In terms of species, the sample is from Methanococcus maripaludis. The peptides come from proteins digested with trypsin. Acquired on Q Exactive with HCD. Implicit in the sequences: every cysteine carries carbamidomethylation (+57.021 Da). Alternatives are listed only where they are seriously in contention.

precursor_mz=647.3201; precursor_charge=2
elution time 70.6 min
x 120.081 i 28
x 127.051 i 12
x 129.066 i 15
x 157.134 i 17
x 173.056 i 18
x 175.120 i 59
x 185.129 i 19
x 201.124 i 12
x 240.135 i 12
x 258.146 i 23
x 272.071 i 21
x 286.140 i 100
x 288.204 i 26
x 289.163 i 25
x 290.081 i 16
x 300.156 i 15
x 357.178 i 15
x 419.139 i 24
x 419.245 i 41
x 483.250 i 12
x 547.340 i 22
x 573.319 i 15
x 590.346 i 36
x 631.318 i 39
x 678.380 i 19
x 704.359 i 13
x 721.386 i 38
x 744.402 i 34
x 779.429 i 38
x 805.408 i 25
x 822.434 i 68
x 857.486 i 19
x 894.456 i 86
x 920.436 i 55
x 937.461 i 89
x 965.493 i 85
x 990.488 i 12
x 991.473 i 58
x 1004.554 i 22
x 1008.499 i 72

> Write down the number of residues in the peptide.
It contains 10 residues.

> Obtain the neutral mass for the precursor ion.
M = (m/z − 1.00728) × 2 = 1292.626 Da.

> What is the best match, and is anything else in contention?
#1 ECFLINLDNR 99%

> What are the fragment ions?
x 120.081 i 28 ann imm(F)
x 127.051 i 12 ann ?
x 129.066 i 15 ann ?
x 157.134 i 17 ann ?
x 173.056 i 18 ann ?
x 175.120 i 59 ann y1
x 185.129 i 19 ann ?
x 201.124 i 12 ann ?
x 240.135 i 12 ann ?
x 258.146 i 23 ann ?
x 272.071 i 21 ann b2-H2O
x 286.140 i 100 ann ?
x 288.204 i 26 ann ?
x 289.163 i 25 ann y2
x 290.081 i 16 ann b2
x 300.156 i 15 ann ?
x 357.178 i 15 ann ?
x 419.139 i 24 ann b3-H2O
x 419.245 i 41 ann ?
x 483.250 i 12 ann ?
x 547.340 i 22 ann ?
x 573.319 i 15 ann ?
x 590.346 i 36 ann ?
x 631.318 i 39 ann y5
x 678.380 i 19 ann ?
x 704.359 i 13 ann ?
x 721.386 i 38 ann ?
x 744.402 i 34 ann y6
x 779.429 i 38 ann ?
x 805.408 i 25 ann ?
x 822.434 i 68 ann ?
x 857.486 i 19 ann y7
x 894.456 i 86 ann ?
x 920.436 i 55 ann ?
x 937.461 i 89 ann ?
x 965.493 i 85 ann ?
x 990.488 i 12 ann ?
x 991.473 i 58 ann ?
x 1004.554 i 22 ann y8
x 1008.499 i 72 ann ?